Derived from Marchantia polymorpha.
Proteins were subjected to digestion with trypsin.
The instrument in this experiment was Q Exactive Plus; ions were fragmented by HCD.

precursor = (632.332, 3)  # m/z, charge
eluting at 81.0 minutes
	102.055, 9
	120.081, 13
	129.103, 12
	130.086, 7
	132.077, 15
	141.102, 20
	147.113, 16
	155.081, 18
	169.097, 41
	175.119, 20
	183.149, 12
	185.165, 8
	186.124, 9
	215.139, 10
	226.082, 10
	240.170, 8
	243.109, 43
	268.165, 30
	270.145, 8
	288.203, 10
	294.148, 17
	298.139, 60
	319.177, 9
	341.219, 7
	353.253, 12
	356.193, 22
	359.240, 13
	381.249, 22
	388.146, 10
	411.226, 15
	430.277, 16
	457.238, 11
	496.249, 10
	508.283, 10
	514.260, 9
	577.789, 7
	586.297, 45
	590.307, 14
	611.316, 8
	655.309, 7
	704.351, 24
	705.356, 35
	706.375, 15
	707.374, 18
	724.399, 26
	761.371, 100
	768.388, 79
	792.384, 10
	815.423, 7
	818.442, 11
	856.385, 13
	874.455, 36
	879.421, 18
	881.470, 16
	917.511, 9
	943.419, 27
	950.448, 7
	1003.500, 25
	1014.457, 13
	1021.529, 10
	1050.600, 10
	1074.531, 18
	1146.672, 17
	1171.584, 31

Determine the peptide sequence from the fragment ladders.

The precursor m/z of 632.332 at charge 3+ translates to a neutral mass of 1893.974 Da.

With water plus a proton (19.018) as the starting point, the y ladder from the C-terminus reads:
y1 175.119: +156.101 = R
y2 288.203: +113.084 = L/I
y3 359.240: +71.037 = A
y4 430.277: +71.037 = A
y5 590.307: +160.030 = C(+57.02)
y6 704.351: +114.044 = N
y7 761.371: +57.020 = G
y8 874.455: +113.084 = L/I
y9 1003.500: +129.045 = E
y10 1074.531: +71.031 = A
y11 1171.584: +97.053 = P
Final y -> MH+: 723.40 = a gap that this step does not resolve

b series, read from the N-terminus, beginning at a proton (1.007):
b2 243.109: +242.102 = maybe N + Q; order not shown
b3 356.193: +113.084 = L/I
b4 457.238: +101.045 = T
b5 514.260: +57.022 = G
b6 611.316: +97.056 = P
b7 724.399: +113.083 = L/I
b? 1021.529: +297.130 = a gap that this step does not resolve

The steps fix [gap 242.102]LTGPLPAELGNC[+57.0215]AALR, where a mass stands for residues that they leave open. L stands for leucine or isoleucine, which have the same mass.

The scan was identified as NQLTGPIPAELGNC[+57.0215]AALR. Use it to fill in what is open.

- NQ: calculated 242.102, observed 242.102
Peptide mass: 1893.973 Da (calculated).

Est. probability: 99%
Fragment assignments: 761.371 (y7) | 298.139 (int. PAE) | 586.297 (y11^2) | 243.109 (b2) | 169.097 (int. PA) | 874.455 (y8) | 1171.584 (y11) | 268.165 (int. GPI) | 724.399 (b7) | 1003.500 (y9) | 704.351 (y6) | 356.193 (b3) | 175.119 (y1) | 141.102 (int. PA-28) | 707.374 (b7-17) | 155.081 (int. GP) | 1074.531 (y10) | 430.277 (y4) | 411.226 (int. IPAE) | 590.307 (y5) | 359.240 (y3) | 457.238 (b4) | 288.203 (y2) | 226.082 (b2-17) | 215.139 (int. LT) | 496.249 (b5-18) | 1021.529 (b10) | 102.055 (Imm-E) | 514.260 (b5) | 611.316 (b6) | 577.789 (y11-17^2)